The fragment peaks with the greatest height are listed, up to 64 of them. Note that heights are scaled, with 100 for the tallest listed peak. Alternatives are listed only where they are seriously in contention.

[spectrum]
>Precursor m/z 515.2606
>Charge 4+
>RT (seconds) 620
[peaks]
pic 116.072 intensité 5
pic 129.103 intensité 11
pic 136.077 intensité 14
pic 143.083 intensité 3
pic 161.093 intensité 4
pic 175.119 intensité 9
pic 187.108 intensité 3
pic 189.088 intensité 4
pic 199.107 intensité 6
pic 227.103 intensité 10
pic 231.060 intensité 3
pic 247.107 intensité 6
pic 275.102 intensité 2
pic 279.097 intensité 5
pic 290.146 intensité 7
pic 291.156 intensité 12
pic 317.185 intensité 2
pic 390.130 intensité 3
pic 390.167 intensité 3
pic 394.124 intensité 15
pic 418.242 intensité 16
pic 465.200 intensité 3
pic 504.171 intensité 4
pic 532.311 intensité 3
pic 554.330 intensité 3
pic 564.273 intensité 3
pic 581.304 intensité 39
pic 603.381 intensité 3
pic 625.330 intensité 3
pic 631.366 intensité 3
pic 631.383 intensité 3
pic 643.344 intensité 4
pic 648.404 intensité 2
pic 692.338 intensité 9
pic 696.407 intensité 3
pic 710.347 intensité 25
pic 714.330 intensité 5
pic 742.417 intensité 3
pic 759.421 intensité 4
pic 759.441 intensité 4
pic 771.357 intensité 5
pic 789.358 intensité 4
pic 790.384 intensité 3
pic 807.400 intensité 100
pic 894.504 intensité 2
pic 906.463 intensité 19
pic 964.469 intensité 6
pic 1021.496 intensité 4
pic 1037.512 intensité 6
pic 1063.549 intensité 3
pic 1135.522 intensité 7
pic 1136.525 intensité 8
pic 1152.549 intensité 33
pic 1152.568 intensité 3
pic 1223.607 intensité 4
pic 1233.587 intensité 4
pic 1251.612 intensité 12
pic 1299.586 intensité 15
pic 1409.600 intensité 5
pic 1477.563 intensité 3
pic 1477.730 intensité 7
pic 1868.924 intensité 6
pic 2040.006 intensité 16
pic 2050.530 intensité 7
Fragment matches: y6 807.400 | y4 581.304 | b10 1152.549 | y5 710.347 | y7 906.463 | y3 418.242 | int. YDD 394.124 | y10 1299.586 | immonium Y 136.077 | b11 1251.612 | y4++ 291.156 | int. PE 227.103 | y5-H2O 692.338 | y1 175.119 | y9 1136.525 | b10-NH3 1135.522 | y2 290.146 | b13 1477.730 | b9 1037.512 | int. PE-CO 199.107 | int. YD 279.097 | y11++ 714.330 | y8 1021.496 | a2 161.093 | b2 189.088 | b7 759.441 | y6-NH3 790.384 | a6 603.381 | int. DD 231.060 | b6 631.383 | b5 532.311 | b7-NH3 742.417 | y4-NH3 564.273 | int. SV 187.108 | int. PEY 390.167 | b3 317.185
Interpretation: STKKSVQYDDVPEYKDR 99%
Chemical formula: C89H140N24O32 | Monoisotopic mass: 2057.0065 Da | Error: +3.3 ppm | Share of listed intensity explained: 77% | Bonds covered: 14 of 16 | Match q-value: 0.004 | From protein: CD166 antigen (ALCAM, Q13740) | Location: 73-89 | Species: Homo sapiens | Observed mass: 2057.013 Da

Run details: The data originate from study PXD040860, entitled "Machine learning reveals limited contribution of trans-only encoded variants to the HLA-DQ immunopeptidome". The sample was taken from Homo sapiens. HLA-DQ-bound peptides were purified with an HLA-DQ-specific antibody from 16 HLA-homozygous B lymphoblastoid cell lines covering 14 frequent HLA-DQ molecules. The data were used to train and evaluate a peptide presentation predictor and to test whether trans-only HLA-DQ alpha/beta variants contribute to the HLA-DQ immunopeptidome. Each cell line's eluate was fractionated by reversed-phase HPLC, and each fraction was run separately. Sample details: run type: fraction series; strain: IHW09084; material: HLA-homozygous B lymphoblastoid cells; medium: RPMI with 15% fetal bovine serum and sodium pyruvate; extract: HLA-DQ-bound peptides (SPVL3 antibody affinity eluate); fraction: RP-HPLC fraction 16. Protease digestion: not performed. Instrument of acquisition: TripleTOF 5600.